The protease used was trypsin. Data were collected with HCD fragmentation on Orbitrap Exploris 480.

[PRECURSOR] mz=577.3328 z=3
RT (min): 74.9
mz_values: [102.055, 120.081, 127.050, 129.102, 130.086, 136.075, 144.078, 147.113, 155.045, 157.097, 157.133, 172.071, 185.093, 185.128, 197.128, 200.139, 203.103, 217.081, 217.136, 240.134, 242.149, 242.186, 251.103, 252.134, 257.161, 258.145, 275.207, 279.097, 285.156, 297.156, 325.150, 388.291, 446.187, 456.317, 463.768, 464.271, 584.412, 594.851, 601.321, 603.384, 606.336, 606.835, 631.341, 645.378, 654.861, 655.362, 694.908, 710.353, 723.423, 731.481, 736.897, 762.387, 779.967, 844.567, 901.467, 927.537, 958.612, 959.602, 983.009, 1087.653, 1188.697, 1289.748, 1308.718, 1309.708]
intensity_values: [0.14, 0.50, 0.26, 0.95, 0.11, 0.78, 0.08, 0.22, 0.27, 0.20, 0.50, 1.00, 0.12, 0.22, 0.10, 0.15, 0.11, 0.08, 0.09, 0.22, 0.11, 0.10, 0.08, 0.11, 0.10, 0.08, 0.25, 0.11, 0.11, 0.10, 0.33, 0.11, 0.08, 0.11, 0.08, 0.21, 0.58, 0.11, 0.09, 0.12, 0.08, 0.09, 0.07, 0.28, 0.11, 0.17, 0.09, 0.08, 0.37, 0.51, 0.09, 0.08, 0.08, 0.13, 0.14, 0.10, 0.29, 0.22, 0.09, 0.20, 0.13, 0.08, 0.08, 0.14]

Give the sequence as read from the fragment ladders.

At charge 3+, a precursor m/z of 577.3328 gives a neutral mass of 1728.977 Da.

y ions: C-terminus first, starting mass water plus a proton (19.018):
y1 147.113: +128.095 = K
y2 275.207: +128.094 = K
y3 388.291: +113.084 = L/I
y5 584.412: +196.121 = a gap consistent with P + V
y6 731.481: +147.069 = F
y7 844.567: +113.086 = L/I
y8 958.612: +114.045 = N
y9 1087.653: +129.041 = E
y10 1188.697: +101.044 = T
y11 1289.748: +101.051 = T
Remainder from the last y ion to MH+: 440.24 = residues left unassigned

b series, N-terminal end first, starting from the mass of a proton (1.007):
b2 172.071: +171.064 = a gap consistent with G + N
b3 285.156: +113.085 = L/I

From b 285.156, y 1289.748 and the neutral mass: 156.09 = a gap consistent with R, or G + V

Putting the steps together: <171.064>L<156.09>TTENLF<196.121>LKK. This is not a full sequence. L is written for L/I.

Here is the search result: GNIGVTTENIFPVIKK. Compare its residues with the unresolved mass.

- GN: calculated 171.064, observed 171.064
- GV: calculated 156.090, observed 156.09
- PV: calculated 196.121, observed 196.121
Whole peptide: calculated 1728.977 Da, measured 1728.977.

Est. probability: 0.99
Ion assignments: 172.071 = b2 | 129.102 = y1-H2O | 584.412 = y5 | 731.481 = y6 | 120.081 = imm F | 723.423 = y13++ | 325.150 = b4-NH3 | 958.612 = y8 | 645.378 = y11++ | 155.045 = b2-NH3 | 275.207 = y2 | 240.134 = int GVT-H2O | 147.113 = y1 | 157.097 = int GV | 1087.653 = y9 | 102.055 = imm E | 844.567 = y7 | 1188.697 = y10 | 185.093 = int TT-H2O | 130.086 = y1-NH3 | 203.103 = int TT | 285.156 = b3 | 594.851 = y10++ | 388.291 = y3 | 257.161 = a3 | 242.186 = int IK | 197.128 = int PV | 694.908 = y12++ | 779.967 = y14++ | 258.145 = int GVT | 1289.748 = y11 | 446.187 = int TTEN | 144.078 = a2